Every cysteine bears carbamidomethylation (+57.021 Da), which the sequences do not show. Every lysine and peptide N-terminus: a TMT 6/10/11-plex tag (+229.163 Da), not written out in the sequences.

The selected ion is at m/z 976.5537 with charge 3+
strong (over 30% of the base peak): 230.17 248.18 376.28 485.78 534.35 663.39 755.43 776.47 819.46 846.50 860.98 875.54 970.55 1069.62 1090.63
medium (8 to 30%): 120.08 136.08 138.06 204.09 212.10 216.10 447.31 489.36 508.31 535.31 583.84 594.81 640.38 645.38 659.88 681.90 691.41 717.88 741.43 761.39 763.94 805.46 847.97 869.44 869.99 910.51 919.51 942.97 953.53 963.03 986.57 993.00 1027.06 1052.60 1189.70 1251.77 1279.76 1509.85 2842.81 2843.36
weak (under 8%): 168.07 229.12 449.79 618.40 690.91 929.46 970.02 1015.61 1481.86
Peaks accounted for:
y1+ +K	376.28
y2+ +A	447.31
y3+ +S	534.35
y4+ +Q[+0.9840]	663.39
y5+ +L	776.47
y6+ +V	875.54
y8+ +SQ	1090.63
y9+ +V	1189.70
b7+	970.55
b7++	485.78
b8+ +V	1069.62
b8++	535.31
b9++ +P	583.84
b10+ +L	1279.76
b10++	640.38
b11++ +T	690.91
b12+ +E	1509.85
b12++	755.43
b13++ +Q	819.46
b15++ +TV	919.51
b16++ +S	963.03
b17++ +Q	1027.06
y4-H2O+	645.38
y7-NH3+	986.57
b7-NH3+	953.53
b8-NH3+	1052.60
b11-H2O++	681.90
b14-H2O++	860.98
b15-H2O++	910.51
a10+	1251.77
a12+	1481.86
internal SQ	216.10
whole tag	230.17
b11++ isotope	691.41
Putative peptide: VALRGEDVPLTEQTVSQVLQ[+0.9840]SAK
Chance of being right: 99%
Cleavages seen: 16 of 22 | Source protein: Coatomer subunit zeta-1 (COPZ1, P61923) | Order taken from the database: V1-D7

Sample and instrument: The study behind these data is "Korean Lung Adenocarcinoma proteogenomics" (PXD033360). Sample species: Homo sapiens. The sample: material: lung tissue; clinical group: never-smoker lung adenocarcinoma without EGFR or ALK alteration; extract: tryptic peptides, high-pH reversed-phase fraction, global proteome; fraction: 17. Digest: trypsin. Peptides were fragmented with HCD and the spectra were recorded on Q Exactive.